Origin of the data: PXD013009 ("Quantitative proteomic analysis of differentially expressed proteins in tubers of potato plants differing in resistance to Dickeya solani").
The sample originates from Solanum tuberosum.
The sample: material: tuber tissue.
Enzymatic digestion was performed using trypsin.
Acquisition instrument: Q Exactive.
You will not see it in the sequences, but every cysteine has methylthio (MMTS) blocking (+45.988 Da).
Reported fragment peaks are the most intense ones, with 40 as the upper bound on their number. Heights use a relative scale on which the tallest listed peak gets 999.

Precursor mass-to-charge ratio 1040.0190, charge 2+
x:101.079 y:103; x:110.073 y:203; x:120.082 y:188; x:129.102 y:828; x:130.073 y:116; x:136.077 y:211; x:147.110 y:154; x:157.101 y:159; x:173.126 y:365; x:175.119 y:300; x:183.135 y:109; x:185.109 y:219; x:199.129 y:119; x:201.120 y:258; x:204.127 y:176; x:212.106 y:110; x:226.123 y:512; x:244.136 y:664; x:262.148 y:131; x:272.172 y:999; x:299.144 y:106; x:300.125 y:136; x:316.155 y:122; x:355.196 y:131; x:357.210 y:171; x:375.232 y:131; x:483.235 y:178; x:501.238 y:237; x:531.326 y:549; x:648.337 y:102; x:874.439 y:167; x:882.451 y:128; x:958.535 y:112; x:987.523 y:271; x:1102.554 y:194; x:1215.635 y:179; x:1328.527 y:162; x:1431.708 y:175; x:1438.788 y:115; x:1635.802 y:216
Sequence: SIDKGFTDLDLNNDGVLSR
Estimated confidence: 99%
Elemental formula: C88H143N25O33; Monoisotopic mass: 2078.0280 Da; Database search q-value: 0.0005; From protein: EF-hand domain-containing protein (KY290_002019, A0ABQ7WNV5); Position in protein: 24-42; Taxon: Solanum tuberosum
Peaks accounted for:
y5 531.326
a2 173.126
y1 175.119
y9 987.523
y15 1635.802
y10 1102.554
imm. F 120.082
y11 1215.635
y13 1431.708
y8 874.439
y2 262.148
y3 375.232
y16 2+ 882.451
b6 648.337